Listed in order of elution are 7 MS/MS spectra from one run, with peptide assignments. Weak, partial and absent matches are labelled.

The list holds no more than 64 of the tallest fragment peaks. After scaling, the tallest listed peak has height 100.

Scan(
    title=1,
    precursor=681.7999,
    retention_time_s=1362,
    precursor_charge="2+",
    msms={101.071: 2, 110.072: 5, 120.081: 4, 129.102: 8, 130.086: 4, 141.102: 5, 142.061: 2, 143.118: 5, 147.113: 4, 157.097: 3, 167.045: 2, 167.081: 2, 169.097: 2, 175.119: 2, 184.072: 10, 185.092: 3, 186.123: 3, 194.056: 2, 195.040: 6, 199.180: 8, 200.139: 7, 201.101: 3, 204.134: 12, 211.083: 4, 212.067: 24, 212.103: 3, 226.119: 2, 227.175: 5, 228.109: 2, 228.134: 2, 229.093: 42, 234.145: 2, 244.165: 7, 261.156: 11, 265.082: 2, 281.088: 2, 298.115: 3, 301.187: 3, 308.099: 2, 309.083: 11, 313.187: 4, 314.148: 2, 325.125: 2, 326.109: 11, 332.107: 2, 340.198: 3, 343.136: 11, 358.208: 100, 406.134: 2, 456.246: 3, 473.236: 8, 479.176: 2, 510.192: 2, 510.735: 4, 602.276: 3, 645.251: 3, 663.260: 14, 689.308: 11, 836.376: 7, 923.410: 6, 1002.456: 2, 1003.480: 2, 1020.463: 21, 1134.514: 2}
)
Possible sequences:
#1 NNNPSFSEDPGK[+57.0215] [0.40]
Peak assignments: 204.134 = y1 +K[+57.0215], 261.156 = y2 +G, 358.208 = y3 +P, 473.236 = y4 +D, 602.276 = y5 +E, 689.308 = y6 +S, 836.376 = y7 +F, 923.410 = y8 +S, 1020.463 = y9 +P, 510.735 = y9^2, 1134.514 = y10 +N, 229.093 = b2 +NN, 343.136 = b3 +N, 186.123 = y1-H2O, 340.198 = y3-H2O, 1002.456 = y9-H2O, 211.083 = b2-H2O, 212.067 = b2-NH3, 325.125 = b3-H2O, 326.109 = b3-NH3, 510.192 = b5-NH3, 201.101 = a2, 157.097 = internal PS-CO, 167.081 = internal PS-H2O, 185.092 = internal PS, 212.103 = internal NP, 332.107 = internal SED, 479.176 = internal FSED, 663.260 = internal PSFSED, 120.081 = imm. F

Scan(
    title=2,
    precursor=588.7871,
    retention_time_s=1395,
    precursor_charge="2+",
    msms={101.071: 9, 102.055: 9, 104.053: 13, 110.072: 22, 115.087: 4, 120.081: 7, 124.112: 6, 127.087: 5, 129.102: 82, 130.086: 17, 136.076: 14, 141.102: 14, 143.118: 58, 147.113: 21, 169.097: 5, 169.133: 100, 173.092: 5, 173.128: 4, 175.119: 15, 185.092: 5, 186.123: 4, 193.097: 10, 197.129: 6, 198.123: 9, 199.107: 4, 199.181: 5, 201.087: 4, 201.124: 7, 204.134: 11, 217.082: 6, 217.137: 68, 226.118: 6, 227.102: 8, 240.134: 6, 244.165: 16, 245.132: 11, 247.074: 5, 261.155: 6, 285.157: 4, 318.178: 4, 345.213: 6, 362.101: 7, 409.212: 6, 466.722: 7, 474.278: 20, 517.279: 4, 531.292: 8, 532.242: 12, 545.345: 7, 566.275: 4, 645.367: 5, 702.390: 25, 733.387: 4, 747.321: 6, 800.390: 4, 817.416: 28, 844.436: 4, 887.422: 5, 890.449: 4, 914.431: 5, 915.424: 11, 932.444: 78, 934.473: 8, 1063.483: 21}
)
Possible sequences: not identified

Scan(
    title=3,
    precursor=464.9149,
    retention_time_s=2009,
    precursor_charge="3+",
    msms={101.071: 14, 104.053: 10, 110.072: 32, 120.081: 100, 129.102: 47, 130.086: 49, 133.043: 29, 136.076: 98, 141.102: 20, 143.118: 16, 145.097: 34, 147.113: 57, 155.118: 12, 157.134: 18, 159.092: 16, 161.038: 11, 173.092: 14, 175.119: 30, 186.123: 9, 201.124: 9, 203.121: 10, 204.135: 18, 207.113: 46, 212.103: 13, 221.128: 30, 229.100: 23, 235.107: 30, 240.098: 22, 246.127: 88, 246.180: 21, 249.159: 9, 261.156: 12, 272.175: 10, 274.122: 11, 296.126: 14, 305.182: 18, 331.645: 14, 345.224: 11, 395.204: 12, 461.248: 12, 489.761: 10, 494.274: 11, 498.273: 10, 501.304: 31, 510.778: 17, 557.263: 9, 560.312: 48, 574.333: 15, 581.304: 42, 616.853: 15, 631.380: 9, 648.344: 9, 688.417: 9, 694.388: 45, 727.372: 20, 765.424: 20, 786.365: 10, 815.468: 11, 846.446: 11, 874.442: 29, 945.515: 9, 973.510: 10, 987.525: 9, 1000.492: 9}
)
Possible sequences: none found

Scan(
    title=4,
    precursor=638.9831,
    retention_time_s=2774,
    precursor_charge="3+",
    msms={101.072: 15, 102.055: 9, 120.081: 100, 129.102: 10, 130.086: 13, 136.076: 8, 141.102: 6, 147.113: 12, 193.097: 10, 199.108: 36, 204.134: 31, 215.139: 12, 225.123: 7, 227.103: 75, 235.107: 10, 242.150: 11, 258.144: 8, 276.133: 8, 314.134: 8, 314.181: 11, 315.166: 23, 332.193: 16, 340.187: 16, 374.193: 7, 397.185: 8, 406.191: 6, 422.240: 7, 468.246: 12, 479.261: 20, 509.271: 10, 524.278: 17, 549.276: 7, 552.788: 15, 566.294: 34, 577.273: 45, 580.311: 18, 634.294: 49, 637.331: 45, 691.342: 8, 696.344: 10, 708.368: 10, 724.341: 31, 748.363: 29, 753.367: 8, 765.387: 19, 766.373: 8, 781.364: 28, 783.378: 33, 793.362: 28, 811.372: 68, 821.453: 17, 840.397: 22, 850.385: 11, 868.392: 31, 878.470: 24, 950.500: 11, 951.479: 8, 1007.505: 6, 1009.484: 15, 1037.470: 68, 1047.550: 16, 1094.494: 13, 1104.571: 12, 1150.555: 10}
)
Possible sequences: not identified

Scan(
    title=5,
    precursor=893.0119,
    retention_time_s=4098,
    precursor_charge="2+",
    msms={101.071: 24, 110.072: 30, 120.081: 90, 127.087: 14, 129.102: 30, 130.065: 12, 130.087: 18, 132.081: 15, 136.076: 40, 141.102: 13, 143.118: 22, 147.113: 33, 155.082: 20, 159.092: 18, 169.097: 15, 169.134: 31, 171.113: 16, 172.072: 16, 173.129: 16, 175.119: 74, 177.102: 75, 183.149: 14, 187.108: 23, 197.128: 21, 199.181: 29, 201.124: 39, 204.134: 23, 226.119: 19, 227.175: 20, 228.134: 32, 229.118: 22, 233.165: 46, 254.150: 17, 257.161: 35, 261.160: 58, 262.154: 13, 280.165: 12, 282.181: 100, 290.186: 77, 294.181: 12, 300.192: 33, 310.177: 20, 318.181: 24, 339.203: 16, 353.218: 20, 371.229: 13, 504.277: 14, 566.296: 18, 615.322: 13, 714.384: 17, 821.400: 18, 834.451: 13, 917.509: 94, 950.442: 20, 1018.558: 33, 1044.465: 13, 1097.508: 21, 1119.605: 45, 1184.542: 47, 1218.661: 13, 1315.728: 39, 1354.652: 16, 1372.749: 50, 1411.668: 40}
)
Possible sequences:
#1 VSLLGPVTTPE[+57.0215]FQLVK [0.65]
Peak assignments: 147.113 = y1 +K, 917.509 = y7, 1018.558 = y8 +T, 1119.605 = y9 +T, 1315.728 = y11 +PV, 1372.749 = y12 +G, 187.108 = b2 +VS, 300.192 = b3 +L, 129.102 = y1-H2O, 130.087 = y1-NH3, 169.097 = b2-H2O, 282.181 = b3-H2O, 254.150 = internal GPV, 371.229 = internal SLLG, 101.071 = imm. Q, 120.081 = imm. F

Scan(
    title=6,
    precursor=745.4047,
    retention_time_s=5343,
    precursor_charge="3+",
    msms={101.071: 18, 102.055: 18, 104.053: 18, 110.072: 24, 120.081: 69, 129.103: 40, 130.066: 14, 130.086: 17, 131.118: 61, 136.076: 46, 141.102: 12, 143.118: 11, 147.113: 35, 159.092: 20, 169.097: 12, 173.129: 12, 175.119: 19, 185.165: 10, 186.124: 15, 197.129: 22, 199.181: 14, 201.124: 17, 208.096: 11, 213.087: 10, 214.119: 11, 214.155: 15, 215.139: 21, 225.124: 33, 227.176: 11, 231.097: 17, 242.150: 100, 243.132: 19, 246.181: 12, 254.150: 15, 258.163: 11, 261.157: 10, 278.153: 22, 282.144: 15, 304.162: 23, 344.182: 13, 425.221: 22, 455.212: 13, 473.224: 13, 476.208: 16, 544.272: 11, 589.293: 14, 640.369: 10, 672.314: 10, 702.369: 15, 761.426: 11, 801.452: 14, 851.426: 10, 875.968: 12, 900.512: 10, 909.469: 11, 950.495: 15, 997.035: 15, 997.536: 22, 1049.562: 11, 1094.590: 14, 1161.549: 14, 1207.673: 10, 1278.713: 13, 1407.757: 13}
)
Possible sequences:
#1 LQLETEIEALK[+57.0215]EELLFMK [0.70]
Peak assignments: 147.113 = y1 +K, 278.153 = y2 +M, 425.221 = y3 +F, 909.469 = y7, 1094.590 = y8 +K[+57.0215], 1207.673 = y9 +L, 1278.713 = y10 +A, 1407.757 = y11 +E, 875.968 = y14^2 +TEI, 997.035 = y16^2 +LE, 242.150 = b2 +LQ, 129.103 = y1-H2O, 130.086 = y1-NH3, 225.124 = b2-NH3, 214.155 = a2, 344.182 = internal LET, 473.224 = internal LETE, 101.071 = imm. Q, 102.055 = imm. E, 104.053 = imm. M, 120.081 = imm. F, 997.536 = y16^2+i

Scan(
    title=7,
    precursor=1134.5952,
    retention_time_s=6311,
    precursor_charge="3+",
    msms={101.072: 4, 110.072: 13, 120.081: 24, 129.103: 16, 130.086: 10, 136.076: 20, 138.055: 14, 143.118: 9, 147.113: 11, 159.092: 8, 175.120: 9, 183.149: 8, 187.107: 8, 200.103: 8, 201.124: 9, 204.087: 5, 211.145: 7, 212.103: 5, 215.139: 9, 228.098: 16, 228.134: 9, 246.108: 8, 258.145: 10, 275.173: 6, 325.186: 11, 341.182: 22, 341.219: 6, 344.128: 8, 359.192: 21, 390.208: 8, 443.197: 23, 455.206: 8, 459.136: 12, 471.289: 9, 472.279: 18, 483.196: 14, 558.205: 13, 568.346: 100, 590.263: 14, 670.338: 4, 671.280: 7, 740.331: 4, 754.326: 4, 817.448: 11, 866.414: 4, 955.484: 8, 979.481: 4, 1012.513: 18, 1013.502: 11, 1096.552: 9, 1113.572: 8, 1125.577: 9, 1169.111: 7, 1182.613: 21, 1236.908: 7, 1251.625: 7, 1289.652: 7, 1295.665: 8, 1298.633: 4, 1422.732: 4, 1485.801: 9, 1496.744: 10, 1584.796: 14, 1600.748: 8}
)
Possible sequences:
#1 [+57.0215]-STLITDGSSPINLFNTAFGLLGLGSDGQPPVQK [0.40]
Peak assignments: 147.113 = y1 +K, 275.173 = y2 +Q, 471.289 = y4 +PV, 568.346 = y5 +P, 955.484 = y9, 1012.513 = y10 +G, 1125.577 = y11 +L, 1182.613 = y12 +G, 246.108 = b2 +[+57.0215]-ST, 359.192 = b3 +L, 472.279 = b4 +I, 129.103 = y1-H2O, 130.086 = y1-NH3, 258.145 = y2-NH3, 228.098 = b2-H2O, 341.182 = b3-H2O, 670.338 = b6-H2O, 183.149 = internal PI-CO, 211.145 = internal PI, 215.139 = internal TL, 228.134 = internal IN, 325.186 = internal PIN, 341.219 = internal INL, 101.072 = imm. Q, 120.081 = imm. F

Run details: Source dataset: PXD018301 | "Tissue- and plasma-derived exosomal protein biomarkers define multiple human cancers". Species listed for the study: Homo sapiens and Mus musculus. Conditions of this sample: strain: 4T1 (breast cancer cell line); material: exosomes from cell culture supernatant; extract: sequential ultracentrifugation, tryptic digest. The proteins underwent trypsin digestion. Frag. method: HCD.